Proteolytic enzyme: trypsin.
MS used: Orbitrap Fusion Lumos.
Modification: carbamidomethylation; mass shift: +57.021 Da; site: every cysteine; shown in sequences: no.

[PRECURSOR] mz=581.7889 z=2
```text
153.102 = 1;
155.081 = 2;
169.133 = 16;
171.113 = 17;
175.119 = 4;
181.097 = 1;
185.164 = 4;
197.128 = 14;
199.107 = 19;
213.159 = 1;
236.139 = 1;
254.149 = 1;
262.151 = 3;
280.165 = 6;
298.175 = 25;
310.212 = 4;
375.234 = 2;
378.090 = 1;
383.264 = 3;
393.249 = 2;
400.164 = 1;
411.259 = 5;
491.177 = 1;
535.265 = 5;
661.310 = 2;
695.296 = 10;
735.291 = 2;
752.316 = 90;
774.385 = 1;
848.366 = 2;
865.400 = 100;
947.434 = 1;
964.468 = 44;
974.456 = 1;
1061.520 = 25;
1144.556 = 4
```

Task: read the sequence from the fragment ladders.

The neutral mass is 1161.563 Da for the 2+ precursor at m/z 581.7889.

y series from the C-terminal end, starting value H2O + H+ (19.018):
y1 175.119: +156.101 = R
y2 262.151: +87.032 = S
y3 375.234: +113.083 = L/I
y4 535.265: +160.031 = C(+57.02)
y5 695.296: +160.031 = C(+57.02)
y6 752.316: +57.020 = G
y7 865.400: +113.084 = L/I
y8 964.468: +99.068 = V
y9 1061.520: +97.052 = P
Subtract the last y ion from the whole peptide (MH+): 101.05 = T

Start at 1.007 (a proton) and follow the b series from the N-terminus:
b2 199.107: +198.100 = perhaps P + T (order unknown)
b3 298.175: +99.068 = V
b4 411.259: +113.084 = L/I

Peptide matched to the spectrum: TPVLGCCISR, computed mass 1161.563 Da. These steps cannot tell L from I.

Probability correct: 0.99
Fragment assignments:
865.400 y7
752.316 y6
964.468 y8
1061.520 y9
298.175 b3
199.107 b2
171.113 a2
169.133 internal PV-CO
197.128 internal PV
695.296 y5
280.165 b3-H2O
411.259 b4
535.265 y4
175.119 y1
185.164 internal VL-CO
310.212 internal PVL
262.151 y2
383.264 a4
848.366 y7-NH3
393.249 b4-H2O
735.291 y6-NH3
375.234 y3
213.159 internal VL
181.097 b2-H2O
947.434 y8-NH3
378.090 internal GCC